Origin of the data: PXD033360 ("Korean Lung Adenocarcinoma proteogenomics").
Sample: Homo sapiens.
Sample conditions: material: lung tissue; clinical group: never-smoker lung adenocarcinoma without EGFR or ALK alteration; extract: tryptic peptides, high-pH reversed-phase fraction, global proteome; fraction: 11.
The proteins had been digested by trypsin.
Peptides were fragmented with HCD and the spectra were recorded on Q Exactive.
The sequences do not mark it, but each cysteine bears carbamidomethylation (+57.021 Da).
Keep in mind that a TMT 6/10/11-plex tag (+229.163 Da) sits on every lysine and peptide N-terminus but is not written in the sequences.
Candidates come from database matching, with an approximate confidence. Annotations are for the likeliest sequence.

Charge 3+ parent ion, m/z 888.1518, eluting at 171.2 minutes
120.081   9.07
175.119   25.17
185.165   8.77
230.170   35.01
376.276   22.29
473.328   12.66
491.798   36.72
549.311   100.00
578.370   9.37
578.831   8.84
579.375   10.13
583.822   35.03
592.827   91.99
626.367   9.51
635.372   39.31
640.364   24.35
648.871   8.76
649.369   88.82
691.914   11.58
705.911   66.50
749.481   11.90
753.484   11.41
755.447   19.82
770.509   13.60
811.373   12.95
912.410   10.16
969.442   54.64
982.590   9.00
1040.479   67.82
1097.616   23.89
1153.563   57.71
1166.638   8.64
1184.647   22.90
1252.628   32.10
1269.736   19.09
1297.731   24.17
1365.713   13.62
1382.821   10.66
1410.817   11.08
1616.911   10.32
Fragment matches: y_1+ at 175.119 | cleaved tag at 230.170 | b_7++ at 491.798 | b_8++ at 549.311 | b_9-H2O++ at 583.822 | b_9++ at 592.827 | b_10-H2O++ at 640.364 | b_10++ at 649.369 | b_11++ at 705.911 | b_5-NH3+ at 753.484 | b_12++ at 755.447 | b_5+ at 770.509 | y_6+ at 811.373 | y_8+ at 969.442 | b_7+ at 982.590 | y_9+ at 1040.479 | b_8+ at 1097.616 | y_10+ at 1153.563 | b_9-H2O+ at 1166.638 | b_9+ at 1184.647 | y_11+ at 1252.628 | a_10+ at 1269.736 | b_10+ at 1297.731 | y_12+ at 1365.713 | a_11+ at 1382.821 | b_11+ at 1410.817
Suggested sequence: RLSLAPDDSLLVLAGTSYAWER (high)
PTMs: only the fixed ones; Molecular formula: C117[13C]4H193N30[15N]O36; Precursor mass error: +0.2 ppm; Intensity explained: 83%; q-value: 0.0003; Protein match: 3-hydroxyanthranilate 3,4-dioxygenase (HAAO, P46952); Precursor neutral mass: 2661.434 Da; Order taken from the database: R1-A5, P6-D7, G15-T16, S17-E21